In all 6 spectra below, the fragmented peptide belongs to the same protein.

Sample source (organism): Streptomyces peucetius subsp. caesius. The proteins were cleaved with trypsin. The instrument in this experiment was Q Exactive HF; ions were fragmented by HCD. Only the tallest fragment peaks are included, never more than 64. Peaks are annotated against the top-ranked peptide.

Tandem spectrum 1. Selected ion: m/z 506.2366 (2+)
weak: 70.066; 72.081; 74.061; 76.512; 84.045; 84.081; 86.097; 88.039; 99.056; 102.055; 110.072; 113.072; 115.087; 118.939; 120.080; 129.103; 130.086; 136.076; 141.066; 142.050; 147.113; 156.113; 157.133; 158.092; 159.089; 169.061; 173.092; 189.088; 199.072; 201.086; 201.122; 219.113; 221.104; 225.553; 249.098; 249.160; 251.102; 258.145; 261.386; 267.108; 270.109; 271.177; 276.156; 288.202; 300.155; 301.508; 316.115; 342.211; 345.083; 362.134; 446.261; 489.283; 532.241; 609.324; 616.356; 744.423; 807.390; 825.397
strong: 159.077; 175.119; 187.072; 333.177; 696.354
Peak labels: {"147.11": "y1 +K", "276.16": "y2 +E", "333.18": "y3 +G", "446.26": "y4 +L", "609.32": "y5 +Y", "696.35": "y6 +S", "825.40": "y7 +E", "187.07": "b2 +DA", "316.12": "b3 +E", "129.10": "y1-H2O", "130.09": "y1-NH3", "258.15": "y2-H2O", "807.39": "y7-H2O", "169.06": "b2-H2O", "88.04": "a1", "159.08": "a2", "173.09": "int(AE-CO)", "201.09": "int(AE)", "251.10": "int(SY)", "300.16": "int(LGE)", "84.05": "imm(E-H2O)", "84.08": "imm(K-NH3)", "86.10": "imm(L/I)", "102.06": "imm(E)", "136.08": "imm(Y)"}
Candidate peptides: {"DAESYLGEK": "99%"}

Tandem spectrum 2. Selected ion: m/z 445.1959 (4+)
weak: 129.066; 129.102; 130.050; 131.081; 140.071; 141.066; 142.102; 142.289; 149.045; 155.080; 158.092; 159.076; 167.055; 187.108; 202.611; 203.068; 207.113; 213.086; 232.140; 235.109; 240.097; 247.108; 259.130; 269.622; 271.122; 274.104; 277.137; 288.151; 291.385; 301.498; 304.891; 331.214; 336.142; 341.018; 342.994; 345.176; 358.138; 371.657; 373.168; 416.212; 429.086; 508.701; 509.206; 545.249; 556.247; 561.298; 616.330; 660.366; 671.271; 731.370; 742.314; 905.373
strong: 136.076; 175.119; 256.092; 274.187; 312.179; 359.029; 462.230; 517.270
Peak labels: {"175.12": "y1 +R", "312.18": "y2 +H", "556.25": "y4 +ED", "671.27": "y5 +D", "336.14": "y5++", "742.31": "y6 +A", "371.66": "y6++", "905.37": "y7 +Y", "288.15": "b2 +MR", "416.21": "b3 +Q", "545.25": "b4 +E", "373.17": "b6++ +AE", "158.09": "y1-NH3", "269.62": "y4-H2O++", "508.70": "y8-NH3++", "271.12": "b2-NH3", "136.08": "imm(Y)", "509.21": "y8-NH3++ isotope"}
Candidate peptides: {"MRQEAEQYADEDHR": "99%"}

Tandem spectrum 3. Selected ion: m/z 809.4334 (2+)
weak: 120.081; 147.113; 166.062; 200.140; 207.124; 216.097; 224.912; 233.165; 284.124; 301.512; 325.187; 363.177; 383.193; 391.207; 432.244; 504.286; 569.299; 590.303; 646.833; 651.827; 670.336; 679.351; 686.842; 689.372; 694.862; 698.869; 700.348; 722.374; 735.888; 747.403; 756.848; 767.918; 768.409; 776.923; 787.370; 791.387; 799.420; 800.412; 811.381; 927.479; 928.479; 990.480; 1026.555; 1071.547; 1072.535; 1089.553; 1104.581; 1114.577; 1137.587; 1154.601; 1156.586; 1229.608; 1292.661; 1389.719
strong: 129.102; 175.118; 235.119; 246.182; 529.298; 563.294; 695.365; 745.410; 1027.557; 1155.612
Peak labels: {"147.11": "y1 +K", "246.18": "y2 +V", "432.24": "y4 +GE", "529.30": "y5 +P", "1114.58": "y10", "1229.61": "y11 +D", "679.35": "y12++ +K", "735.89": "y13++ +L", "504.29": "b4", "990.48": "b8", "1089.55": "b9 +V", "686.84": "b12++ +PGE", "129.10": "y1-H2O", "670.34": "y12-H2O++", "1071.55": "b9-H2O", "1072.54": "b9-NH3", "233.17": "a2", "800.41": "prec-H2O++", "284.12": "int(PGE)", "383.19": "int(VPGE)", "120.08": "imm(F)"}
Candidate peptides: {"FLKDNEDKVPGEVK": "99%"}

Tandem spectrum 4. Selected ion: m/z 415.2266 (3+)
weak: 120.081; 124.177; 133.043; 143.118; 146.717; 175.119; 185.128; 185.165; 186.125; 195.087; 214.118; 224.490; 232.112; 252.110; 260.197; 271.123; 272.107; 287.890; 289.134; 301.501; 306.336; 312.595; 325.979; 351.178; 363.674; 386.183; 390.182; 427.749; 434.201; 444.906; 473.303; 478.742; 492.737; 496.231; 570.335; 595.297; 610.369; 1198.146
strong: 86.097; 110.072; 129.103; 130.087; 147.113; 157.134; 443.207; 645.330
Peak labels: {"147.11": "y1 +K", "260.20": "y2 +I", "610.37": "y5 +HNV", "427.75": "y7++ +PF", "289.13": "b2 +C(cam)K", "390.18": "b3 +T", "386.18": "b6++ +PFH", "443.21": "b7++ +N", "492.74": "b8++ +V", "129.10": "y1-H2O", "130.09": "y1-NH3", "271.12": "b2-H2O", "272.11": "b2-NH3", "434.20": "b7-H2O++", "133.04": "a1", "186.13": "int(NV-CO)", "214.12": "int(NV)", "252.11": "int(HN)", "351.18": "int(HNV)", "496.23": "int(PFHN)", "595.30": "int(PFHNV)", "86.10": "imm(L/I)", "110.07": "imm(H)", "120.08": "imm(F)"}
Candidate peptides: {"C(cam)KTPFHNVIK": "99%"}

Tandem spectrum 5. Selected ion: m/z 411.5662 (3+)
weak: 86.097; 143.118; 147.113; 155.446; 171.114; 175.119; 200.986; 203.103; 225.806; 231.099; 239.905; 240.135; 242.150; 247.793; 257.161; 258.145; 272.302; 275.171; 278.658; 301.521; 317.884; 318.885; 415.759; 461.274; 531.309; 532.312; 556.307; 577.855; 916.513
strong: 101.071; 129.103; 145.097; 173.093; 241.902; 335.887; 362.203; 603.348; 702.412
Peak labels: {"147.11": "y1 +K", "275.17": "y2 +Q", "362.20": "y3 +S", "461.27": "y4 +V", "532.31": "y5 +A", "603.35": "y6 +A", "702.41": "y7 +V", "415.76": "y8++ +K", "173.09": "b2 +TA", "129.10": "y1-H2O", "257.16": "y2-H2O", "258.15": "y2-NH3", "145.10": "a2", "242.15": "int(VAA)", "101.07": "imm(Q)"}
Candidate peptides: {"TATEKVAAVSQK": "99%"}

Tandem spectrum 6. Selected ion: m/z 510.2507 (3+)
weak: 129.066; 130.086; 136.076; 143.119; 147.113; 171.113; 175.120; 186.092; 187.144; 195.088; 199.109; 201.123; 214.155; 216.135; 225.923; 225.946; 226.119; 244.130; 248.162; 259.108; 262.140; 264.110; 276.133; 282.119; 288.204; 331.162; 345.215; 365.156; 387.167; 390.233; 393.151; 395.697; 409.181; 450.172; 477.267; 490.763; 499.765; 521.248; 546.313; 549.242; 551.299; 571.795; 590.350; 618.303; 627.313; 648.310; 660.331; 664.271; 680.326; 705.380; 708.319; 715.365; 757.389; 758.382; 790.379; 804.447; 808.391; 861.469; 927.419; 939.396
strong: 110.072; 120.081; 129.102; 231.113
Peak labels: {"147.11": "y1 +K", "262.14": "y2 +D", "390.23": "y3 +K", "477.27": "y4 +S", "590.35": "y5 +L", "705.38": "y6 +D", "804.45": "y7 +V", "861.47": "y8 +G", "499.77": "y9++ +H", "571.80": "y11++ +SG", "259.11": "b2 +(pyro)-QF", "387.17": "b3 +Q", "939.40": "b9", "129.10": "y1-H2O", "130.09": "y1-NH3", "244.13": "y2-H2O", "490.76": "y9-H2O++", "627.31": "y12-NH3++", "231.11": "a2", "195.09": "int(GH)", "201.12": "int(LS)", "216.14": "int(SK)", "264.11": "int(SGH-H2O)", "276.13": "int(FQ)", "282.12": "int(SGH)", "331.16": "int(SKD)", "409.18": "int(HGVD)", "110.07": "imm(H)", "120.08": "imm(F)"}
Candidate peptides: {"(pyro)-QFQSGHGVDLSKDK": "99%"}

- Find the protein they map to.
  Chaperone protein DnaK (dnaK, A0ABY6IB50).

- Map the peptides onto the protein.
  DAESYLGEK (102-110), QFQSGHGVDLSKDK (213-226), CKTPFHNVIK (286-295), MRQEAEQYADEDHR (486-499), FLKDNEDKVPGEVK (520-533), TATEKVAAVSQK (557-568).

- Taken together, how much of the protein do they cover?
  The coverage comes to 73 of 613 residues, or 12%.